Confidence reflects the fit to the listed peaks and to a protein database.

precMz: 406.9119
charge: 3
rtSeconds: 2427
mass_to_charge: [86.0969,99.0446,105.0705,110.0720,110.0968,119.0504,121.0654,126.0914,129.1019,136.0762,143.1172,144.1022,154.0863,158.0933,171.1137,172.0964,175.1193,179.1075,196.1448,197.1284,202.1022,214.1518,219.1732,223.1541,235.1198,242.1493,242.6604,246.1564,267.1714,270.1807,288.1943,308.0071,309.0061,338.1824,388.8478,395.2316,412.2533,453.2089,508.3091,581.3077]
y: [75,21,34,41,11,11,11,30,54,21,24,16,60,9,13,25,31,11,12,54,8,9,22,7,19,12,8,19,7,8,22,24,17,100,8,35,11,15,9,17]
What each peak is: 175.1193 y1 +R, 338.1824 y2 +Y, 453.2089 y3 +D, 581.3077 y4 +K, 171.1137 b1 +(+42.01)-K, 412.2533 b3 +LQ, 158.0933 y1-17, 267.1714 b2-17, 395.2316 b3-17, 508.3091 b4-17, 143.1172 a1, 86.0969 immonium L/I, 136.0762 immonium Y
Potential peptides:
  (+42.01)-KLQLIKDYR (prob. 0.80)
  other (prob. 0.20)

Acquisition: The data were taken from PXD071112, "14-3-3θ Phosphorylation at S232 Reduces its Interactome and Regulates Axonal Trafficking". The sample derives from Mus musculus. Proteolysis was carried out with trypsin. The mass spectrometer used was LTQ Orbitrap Velos, with HCD as the fragmentation method.